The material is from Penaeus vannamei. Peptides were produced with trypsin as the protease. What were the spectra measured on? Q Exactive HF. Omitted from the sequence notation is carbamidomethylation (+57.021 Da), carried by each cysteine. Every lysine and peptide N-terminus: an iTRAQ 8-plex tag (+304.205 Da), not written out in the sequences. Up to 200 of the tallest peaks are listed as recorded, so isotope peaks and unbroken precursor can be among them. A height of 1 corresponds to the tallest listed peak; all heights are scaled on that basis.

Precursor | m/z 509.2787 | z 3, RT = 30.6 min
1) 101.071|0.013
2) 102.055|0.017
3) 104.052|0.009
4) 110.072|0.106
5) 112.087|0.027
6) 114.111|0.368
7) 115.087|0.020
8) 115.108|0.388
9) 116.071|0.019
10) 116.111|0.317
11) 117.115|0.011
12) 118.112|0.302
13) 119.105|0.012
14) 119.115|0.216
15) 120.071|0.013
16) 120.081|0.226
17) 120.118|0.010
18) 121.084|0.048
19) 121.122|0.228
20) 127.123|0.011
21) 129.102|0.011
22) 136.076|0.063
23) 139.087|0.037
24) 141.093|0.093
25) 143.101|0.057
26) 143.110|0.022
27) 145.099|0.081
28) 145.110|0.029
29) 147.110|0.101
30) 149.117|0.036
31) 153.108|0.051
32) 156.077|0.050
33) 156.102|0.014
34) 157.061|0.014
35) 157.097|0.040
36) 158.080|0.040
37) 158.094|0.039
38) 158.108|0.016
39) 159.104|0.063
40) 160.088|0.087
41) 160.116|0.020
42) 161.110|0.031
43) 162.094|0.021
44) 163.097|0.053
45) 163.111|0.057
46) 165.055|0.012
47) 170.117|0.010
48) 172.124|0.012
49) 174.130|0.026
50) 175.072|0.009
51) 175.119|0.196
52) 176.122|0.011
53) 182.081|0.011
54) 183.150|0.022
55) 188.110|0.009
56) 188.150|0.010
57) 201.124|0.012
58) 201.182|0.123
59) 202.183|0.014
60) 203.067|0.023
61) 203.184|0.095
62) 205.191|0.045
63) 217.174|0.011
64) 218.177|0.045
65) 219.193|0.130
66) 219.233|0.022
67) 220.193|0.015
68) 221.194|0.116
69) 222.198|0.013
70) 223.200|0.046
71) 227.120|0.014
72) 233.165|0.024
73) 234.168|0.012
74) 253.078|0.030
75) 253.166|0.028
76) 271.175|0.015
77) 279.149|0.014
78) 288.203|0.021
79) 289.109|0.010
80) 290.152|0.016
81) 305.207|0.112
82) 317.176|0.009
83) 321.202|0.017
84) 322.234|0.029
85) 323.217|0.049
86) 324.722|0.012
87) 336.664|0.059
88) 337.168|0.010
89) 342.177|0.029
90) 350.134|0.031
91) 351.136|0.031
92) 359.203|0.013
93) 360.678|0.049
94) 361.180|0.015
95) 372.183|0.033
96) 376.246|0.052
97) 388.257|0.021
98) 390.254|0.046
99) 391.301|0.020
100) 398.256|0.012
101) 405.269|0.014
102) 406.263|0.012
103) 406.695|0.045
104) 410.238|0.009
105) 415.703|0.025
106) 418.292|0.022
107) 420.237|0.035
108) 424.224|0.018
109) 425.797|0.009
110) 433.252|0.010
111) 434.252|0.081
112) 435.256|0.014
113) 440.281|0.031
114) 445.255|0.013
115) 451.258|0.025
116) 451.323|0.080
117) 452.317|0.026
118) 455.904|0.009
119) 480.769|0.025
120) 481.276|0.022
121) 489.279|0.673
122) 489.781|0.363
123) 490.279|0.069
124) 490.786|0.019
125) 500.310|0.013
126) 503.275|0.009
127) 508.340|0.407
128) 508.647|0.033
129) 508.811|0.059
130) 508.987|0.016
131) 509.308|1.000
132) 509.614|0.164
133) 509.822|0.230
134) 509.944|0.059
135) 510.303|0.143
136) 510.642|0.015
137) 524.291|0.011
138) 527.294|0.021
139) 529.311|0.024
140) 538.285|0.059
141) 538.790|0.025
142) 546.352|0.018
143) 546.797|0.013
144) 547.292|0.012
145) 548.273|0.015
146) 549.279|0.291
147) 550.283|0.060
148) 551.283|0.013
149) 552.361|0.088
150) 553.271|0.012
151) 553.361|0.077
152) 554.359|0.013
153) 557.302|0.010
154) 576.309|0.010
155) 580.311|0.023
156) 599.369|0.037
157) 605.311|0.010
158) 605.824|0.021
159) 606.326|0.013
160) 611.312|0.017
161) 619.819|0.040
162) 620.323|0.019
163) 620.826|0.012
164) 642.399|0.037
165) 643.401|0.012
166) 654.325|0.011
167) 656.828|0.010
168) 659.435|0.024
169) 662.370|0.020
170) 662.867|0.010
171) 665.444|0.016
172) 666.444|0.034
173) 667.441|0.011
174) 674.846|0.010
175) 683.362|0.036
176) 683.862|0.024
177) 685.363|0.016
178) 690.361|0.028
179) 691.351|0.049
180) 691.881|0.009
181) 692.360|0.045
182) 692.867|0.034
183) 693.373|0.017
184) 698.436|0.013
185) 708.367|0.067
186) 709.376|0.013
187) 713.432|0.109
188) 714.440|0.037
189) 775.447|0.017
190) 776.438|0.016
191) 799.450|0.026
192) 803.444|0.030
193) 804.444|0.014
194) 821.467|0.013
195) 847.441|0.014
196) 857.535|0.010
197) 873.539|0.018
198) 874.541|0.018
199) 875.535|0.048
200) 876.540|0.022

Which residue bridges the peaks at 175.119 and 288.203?
A residue mass of 113.084, that of leucine or isoleucine (L/I), matches the observed gap of 113.084.

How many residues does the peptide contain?
Length: 9 residues.

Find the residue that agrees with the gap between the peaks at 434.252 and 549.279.
A difference of 115.027 is observed; it matches aspartate (D), residue mass 115.027.

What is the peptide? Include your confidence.
EDLRQEYLR
Est. probability: 0.99

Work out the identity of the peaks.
[(101.07, "imm(Q)"), (102.06, "imm(E)"), (112.09, "imm(R-NH3)"), (114.11, "reporter ion"), (115.11, "reporter ion"), (116.11, "reporter ion"), (117.12, "reporter ion"), (118.11, "reporter ion"), (119.11, "reporter ion"), (119.12, "reporter ion"), (120.12, "reporter ion"), (121.12, "reporter ion"), (136.08, "imm(Y)"), (158.09, "y1-NH3"), (175.12, "y1"), (176.12, "y1 iso1"), (271.18, "y2-NH3"), (288.20, "y2"), (406.26, "a1"), (424.22, "y6-NH3++"), (433.25, "y3-H2O"), (434.25, "b1"), (435.26, "b1 iso1"), (451.26, "y3"), (480.77, "y7-NH3++"), (489.28, "y7++"), (489.78, "y7++ iso1"), (490.28, "y7++ iso2"), (503.28, "precursor-H2O+++"), (527.29, "int. LRQE"), (538.29, "b6++"), (538.79, "b6++ iso1"), (546.80, "y8++"), (549.28, "b2"), (550.28, "b2 iso1"), (551.28, "b2 iso2"), (580.31, "y4"), (611.31, "b7-NH3++"), (619.82, "b7++"), (620.32, "b7++ iso1"), (620.83, "b7++ iso2"), (662.37, "b3"), (690.36, "y5-H2O"), (691.35, "y5-NH3"), (708.37, "y5"), (709.38, "y5 iso1"), (847.44, "y6-NH3")]

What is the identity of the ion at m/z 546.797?
The signal at m/z 546.797 is annotated y8++: the last 8 residues (DLRQEYLR), charge 2+.

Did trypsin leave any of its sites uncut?
1, on the C-terminal side of R4.

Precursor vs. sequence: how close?
Calculation gives m/z 509.2807, hence an error of -4.0 ppm.

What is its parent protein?
E2 ubiquitin-conjugating enzyme (C7M84_011188, A0A3R7MV57), residues 122 to 130.